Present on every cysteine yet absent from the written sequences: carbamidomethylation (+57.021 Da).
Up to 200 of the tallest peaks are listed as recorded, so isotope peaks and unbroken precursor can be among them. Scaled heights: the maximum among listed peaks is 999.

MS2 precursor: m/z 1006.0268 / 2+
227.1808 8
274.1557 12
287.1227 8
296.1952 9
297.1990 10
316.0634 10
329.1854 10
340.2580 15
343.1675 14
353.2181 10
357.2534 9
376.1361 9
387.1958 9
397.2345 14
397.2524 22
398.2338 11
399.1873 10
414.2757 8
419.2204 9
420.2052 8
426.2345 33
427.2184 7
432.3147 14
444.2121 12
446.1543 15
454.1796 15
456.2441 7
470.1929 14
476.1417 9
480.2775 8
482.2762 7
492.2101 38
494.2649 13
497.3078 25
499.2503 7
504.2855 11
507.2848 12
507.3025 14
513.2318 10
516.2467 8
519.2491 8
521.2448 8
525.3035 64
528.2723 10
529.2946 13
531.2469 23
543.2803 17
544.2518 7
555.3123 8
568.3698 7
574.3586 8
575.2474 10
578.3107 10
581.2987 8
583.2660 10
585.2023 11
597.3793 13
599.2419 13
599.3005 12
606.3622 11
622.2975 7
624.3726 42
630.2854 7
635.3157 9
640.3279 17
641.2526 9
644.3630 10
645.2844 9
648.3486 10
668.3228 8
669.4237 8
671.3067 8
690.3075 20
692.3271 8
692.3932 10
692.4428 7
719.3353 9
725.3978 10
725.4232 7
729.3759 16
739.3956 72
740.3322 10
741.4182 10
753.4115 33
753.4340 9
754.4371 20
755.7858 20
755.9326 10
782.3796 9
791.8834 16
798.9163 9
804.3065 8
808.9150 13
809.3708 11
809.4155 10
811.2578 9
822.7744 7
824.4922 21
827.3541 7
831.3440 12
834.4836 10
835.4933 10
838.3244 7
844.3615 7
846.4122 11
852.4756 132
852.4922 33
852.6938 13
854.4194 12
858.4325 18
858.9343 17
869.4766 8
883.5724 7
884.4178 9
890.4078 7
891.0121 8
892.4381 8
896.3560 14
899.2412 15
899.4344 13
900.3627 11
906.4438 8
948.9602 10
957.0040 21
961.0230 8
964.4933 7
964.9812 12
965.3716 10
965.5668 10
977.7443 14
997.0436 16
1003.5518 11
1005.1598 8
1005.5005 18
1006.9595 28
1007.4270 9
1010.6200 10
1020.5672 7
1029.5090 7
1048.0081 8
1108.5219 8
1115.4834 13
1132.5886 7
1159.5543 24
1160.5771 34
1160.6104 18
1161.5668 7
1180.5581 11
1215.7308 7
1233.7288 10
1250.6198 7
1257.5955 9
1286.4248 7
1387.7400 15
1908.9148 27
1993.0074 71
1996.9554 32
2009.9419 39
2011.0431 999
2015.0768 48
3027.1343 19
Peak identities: 1159.5543 = y11, 858.4325 = y16^2, 296.1952 = b3 +VPV, 397.2524 = b4 +T, 525.3035 = b5 +Q, 624.3726 = b6 +V, 739.3956 = b7 +D, 852.4756 = b8 +I, 1020.5672 = b10 +PA, 798.9163 = y15-H2O^2, 899.4344 = y17-NH3^2, 507.2848 = b5-H2O, 606.3622 = b6-H2O, 834.4836 = b8-H2O, 1003.5518 = b10-NH3, 1132.5886 = b11-NH3, 497.3078 = a5, 824.4922 = a8, 2011.0431 = prec, 835.4933 = b8-H2O+i, 858.9343 = y16^2+i
ID: VPVTQVDIPAEDGEMGILK
Confidence: fairly high
Elemental formula: C88H147N21O30S; Monoisotopic mass: 2010.0343 Da; Matched intensity: 46%; Cleavages seen: 7 of 18; Protein's organism: Schizosaccharomyces pombe; Order taken from the database: V1-V3, P9-A10, E11-K19

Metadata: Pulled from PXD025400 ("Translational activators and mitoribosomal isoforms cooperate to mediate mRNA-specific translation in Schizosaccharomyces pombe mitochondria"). The sample originates from Schizosaccharomyces pombe 927. Conditions of this sample: material: mitochondria; extract: anti-cMyc immunoprecipitate. Digestion protease: trypsin. Recorded on timsTOF Pro.